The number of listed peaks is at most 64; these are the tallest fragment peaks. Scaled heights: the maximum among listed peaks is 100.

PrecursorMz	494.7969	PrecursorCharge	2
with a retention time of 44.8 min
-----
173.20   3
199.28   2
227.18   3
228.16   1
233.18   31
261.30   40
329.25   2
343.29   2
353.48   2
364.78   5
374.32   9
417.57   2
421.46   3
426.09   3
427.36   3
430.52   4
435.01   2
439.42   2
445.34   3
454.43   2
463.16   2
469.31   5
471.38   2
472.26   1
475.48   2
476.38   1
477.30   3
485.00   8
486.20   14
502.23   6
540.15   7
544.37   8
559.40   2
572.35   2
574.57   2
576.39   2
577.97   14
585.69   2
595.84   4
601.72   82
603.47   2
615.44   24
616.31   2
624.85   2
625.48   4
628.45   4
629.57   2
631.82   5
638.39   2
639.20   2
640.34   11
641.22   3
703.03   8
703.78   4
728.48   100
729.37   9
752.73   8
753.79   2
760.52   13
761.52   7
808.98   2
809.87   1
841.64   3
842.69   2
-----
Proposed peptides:
1. FLLANSPVK, 99%
Elemental formula: C47H77N11O12
Calculated mass: 987.5753 Da
Intensity explained: 52%
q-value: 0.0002
Protein: Uncharacterized protein (BAE27_10560, A0A1E7YLE7)
Residues: 90-98
Taxon: Acidithiobacillus caldus
Neutral mass: 987.579 Da
Order not shown by the fragments: P7-K9
Labelled peaks:
-----
173.20   3 [?]
199.28   2 [?]
227.18   3 [?]
228.16   1 [?]
233.18   31 [a2]
261.30   40 [b2]
329.25   2 [?]
343.29   2 [y3]
353.48   2 [?]
364.78   5 [y7(2+)]
374.32   9 [b3]
417.57   2 [?]
421.46   3 [y8(2+)]
426.09   3 [?]
427.36   3 [b4-H2O]
430.52   4 [?]
435.01   2 [?]
439.42   2 [?]
445.34   3 [b4]
454.43   2 [?]
463.16   2 [?]
469.31   5 [?]
471.38   2 [?]
472.26   1 [?]
475.48   2 [?]
476.38   1 [?]
477.30   3 [?]
485.00   8 [?]
486.20   14 [parent-H2O(2+)]
502.23   6 [?]
540.15   7 [?]
544.37   8 [y5]
559.40   2 [b5]
572.35   2 [?]
574.57   2 [?]
576.39   2 [?]
577.97   14 [?]
585.69   2 [?]
595.84   4 [?]
601.72   82 [?]
603.47   2 [?]
615.44   24 [y6]
616.31   2 [y6 M+1]
624.85   2 [?]
625.48   4 [?]
628.45   4 [b6-H2O]
629.57   2 [b6-H2O M+1]
631.82   5 [?]
638.39   2 [?]
639.20   2 [?]
640.34   11 [?]
641.22   3 [?]
703.03   8 [?]
703.78   4 [?]
728.48   100 [y7]
729.37   9 [y7 M+1]
752.73   8 [?]
753.79   2 [?]
760.52   13 [?]
761.52   7 [?]
808.98   2 [?]
809.87   1 [?]
841.64   3 [y8]
842.69   2 [?]
-----

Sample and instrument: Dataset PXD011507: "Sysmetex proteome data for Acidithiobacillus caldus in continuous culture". Taxonomy: Acidithiobacillus caldus. Sample details: strain: DSM 8584; genome: GCF_000175575.2; setting: axenic continuous culture, 38 °C; medium: Mackintosh basal salt medium with 5 mM potassium tetrathionate, pH 2.0. The enzyme used for digestion was trypsin. Fragmentation by CID; spectra measured on LTQ Orbitrap Elite. MS2 resolution: low (0.5 m/z tolerance).